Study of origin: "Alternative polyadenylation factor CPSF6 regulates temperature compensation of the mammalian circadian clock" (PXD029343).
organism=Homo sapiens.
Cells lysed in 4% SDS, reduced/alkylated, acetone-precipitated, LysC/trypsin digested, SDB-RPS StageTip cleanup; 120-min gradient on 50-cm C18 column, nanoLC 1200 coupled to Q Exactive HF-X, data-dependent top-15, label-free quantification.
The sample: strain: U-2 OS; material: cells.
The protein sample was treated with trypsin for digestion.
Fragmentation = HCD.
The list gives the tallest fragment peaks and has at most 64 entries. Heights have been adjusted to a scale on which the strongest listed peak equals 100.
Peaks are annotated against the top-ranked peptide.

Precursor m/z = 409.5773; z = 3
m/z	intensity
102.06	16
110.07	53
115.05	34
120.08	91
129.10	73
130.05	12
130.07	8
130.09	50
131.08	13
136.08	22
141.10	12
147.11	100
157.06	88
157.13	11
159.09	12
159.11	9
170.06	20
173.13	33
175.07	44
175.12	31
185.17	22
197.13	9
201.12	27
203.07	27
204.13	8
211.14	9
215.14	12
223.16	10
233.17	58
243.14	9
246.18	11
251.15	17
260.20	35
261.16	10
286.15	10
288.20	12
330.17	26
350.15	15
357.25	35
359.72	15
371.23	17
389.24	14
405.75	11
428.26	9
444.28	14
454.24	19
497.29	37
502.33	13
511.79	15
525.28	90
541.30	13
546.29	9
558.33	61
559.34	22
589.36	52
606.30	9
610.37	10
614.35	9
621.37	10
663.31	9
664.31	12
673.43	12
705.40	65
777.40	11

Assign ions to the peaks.
* 147.11 = y1
* 260.20 = y2
* 389.24 = y3
* 502.33 = y4
* 589.36 = y5
* 286.15 = b2
* 454.24 = b4
* 525.28 = b5
* 129.10 = y1-H2O
* 130.09 = y1-NH3
* 371.23 = y3-H2O
* 102.06 = a1
* 497.29 = a5
* 330.17 = internal SIE

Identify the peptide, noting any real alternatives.
ERPAAISIEIK - almost certain